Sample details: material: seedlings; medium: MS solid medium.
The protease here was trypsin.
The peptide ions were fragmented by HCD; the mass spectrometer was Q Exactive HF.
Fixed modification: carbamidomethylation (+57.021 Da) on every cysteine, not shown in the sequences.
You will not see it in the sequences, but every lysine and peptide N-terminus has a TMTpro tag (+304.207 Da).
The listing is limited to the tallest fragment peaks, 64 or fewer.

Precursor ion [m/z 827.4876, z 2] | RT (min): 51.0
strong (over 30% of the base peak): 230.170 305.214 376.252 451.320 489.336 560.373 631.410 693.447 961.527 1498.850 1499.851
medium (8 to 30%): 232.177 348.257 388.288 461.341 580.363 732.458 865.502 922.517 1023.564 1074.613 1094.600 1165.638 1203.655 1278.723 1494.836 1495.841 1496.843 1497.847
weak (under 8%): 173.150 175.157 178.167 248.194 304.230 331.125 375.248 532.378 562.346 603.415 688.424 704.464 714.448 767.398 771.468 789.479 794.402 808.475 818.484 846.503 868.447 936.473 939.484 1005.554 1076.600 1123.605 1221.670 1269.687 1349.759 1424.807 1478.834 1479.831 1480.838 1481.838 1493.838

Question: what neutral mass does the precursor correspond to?
With 1.00728 as the proton mass, (m/z − 1.00728) × 2 = 1652.961 Da.

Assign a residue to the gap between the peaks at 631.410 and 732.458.
Observed 101.048, residue mass 101.048, matched to threonine (T).

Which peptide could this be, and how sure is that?
ALAATGGDLEK (confidence 0.99)

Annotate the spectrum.
y1 (451.320), y2 (580.363), y3 (693.447), y4 (808.475), y5 (865.502), y6 (922.517), y7 (1023.564), y8 (1094.600), y9 (1165.638), y10 (1278.723), b1 (376.252), b2 (489.336), b3 (560.373), b4 (631.410), b5 (732.458), b6 (789.479), b7 (846.503), b8 (961.527), b9 (1074.613), b10 (1203.655), y7-H2O (1005.554), y8-H2O (1076.600), b5-H2O (714.448), b6-H2O (771.468), a1 (348.257), a2 (461.341), a3 (532.378), a4 (603.415), a5 (704.464), p-H2O^2 (818.484), internal-TGGD (331.125), whole tag (305.214)

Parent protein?
Polyprotein of EF-Ts, chloroplastic (PETs, Q9SZD6), residues 779 to 789 (shared; other genes: 1).

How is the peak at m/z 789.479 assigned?
The peak at m/z 789.479 is the ion b6, which here means the first 6 residues (ALAATG), charge 1+.

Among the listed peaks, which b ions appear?
b1, b2, b3, b4, b5, b6, b7, b8, b9 and b10.